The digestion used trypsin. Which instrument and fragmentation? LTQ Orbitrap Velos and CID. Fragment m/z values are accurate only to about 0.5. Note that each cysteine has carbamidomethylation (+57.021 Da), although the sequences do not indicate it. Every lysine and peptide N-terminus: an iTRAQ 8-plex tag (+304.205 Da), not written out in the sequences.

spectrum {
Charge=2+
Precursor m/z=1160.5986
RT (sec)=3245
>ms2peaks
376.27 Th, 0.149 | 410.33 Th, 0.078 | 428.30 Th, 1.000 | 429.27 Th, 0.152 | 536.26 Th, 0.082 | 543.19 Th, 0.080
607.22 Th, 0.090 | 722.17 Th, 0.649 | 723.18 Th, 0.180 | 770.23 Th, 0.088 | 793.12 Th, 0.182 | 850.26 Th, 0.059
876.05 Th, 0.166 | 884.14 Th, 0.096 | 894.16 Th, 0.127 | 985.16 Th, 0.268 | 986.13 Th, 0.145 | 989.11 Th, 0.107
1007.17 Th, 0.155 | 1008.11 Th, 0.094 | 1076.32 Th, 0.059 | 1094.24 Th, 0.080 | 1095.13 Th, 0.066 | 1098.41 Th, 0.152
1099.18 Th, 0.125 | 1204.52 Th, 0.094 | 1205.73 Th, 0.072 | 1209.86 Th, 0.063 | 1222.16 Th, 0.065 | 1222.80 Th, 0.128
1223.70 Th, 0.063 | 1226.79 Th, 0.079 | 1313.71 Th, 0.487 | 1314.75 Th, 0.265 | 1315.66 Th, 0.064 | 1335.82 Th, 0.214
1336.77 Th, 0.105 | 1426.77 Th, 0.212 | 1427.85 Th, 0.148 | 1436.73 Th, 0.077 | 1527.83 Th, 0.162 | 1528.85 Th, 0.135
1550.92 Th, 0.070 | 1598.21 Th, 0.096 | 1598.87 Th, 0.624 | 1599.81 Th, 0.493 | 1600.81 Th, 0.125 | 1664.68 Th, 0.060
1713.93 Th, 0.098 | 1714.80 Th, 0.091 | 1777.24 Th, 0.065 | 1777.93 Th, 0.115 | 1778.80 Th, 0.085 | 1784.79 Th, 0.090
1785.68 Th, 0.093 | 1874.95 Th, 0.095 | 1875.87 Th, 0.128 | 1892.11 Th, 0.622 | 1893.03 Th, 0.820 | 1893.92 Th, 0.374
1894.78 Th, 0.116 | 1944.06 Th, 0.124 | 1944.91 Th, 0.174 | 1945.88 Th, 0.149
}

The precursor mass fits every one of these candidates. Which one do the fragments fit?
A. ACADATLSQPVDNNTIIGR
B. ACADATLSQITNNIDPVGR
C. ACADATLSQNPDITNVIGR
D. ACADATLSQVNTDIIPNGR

The answer is B, ACADATLSQITNNIDPVGR. Totals of matched b and y ions: 18 for A, 29 for B, 19 for C and 18 for D.

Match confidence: almost certain
Labelled peaks:
m/z 428.30: y4
m/z 543.19: y5 +D
m/z 770.23: y7 +NI
m/z 1098.41: y10 +ITN
m/z 1226.79: y11 +Q
m/z 1313.71: y12 +S
m/z 1426.77: y13 +L
m/z 1527.83: y14 +T
m/z 1598.87: y15 +A
m/z 1713.93: y16 +D
m/z 1784.79: y17 +A
m/z 1944.91: y18 +C
m/z 376.27: b1 +A
m/z 536.26: b2 +C
m/z 607.22: b3 +A
m/z 722.17: b4 +D
m/z 1222.80: b9
m/z 1335.82: b10 +I
m/z 1436.73: b11 +T
m/z 1550.92: b12 +N
m/z 1664.68: b13 +N
m/z 1777.93: b14 +I
m/z 1893.03: b15 +D
m/z 410.33: y4-H2O
m/z 1209.86: y11-NH3
m/z 1076.32: b8-H2O
m/z 1204.52: b9-H2O
m/z 1874.95: b15-H2O
m/z 1875.87: b15-NH3
m/z 884.14: y17-H2O^2 or y8
m/z 429.27: y4 M+1
m/z 723.18: b4 M+1
m/z 1223.70: b9 M+1
m/z 1314.75: y12 M+1
m/z 1336.77: b10 M+1
m/z 1427.85: y13 M+1
m/z 1528.85: y14 M+1
m/z 1599.81: y15 M+1
m/z 1714.80: y16 M+1
m/z 1778.80: b14 M+1
m/z 1785.68: y17 M+1
m/z 1893.92: b15 M+1
m/z 1945.88: y18 M+1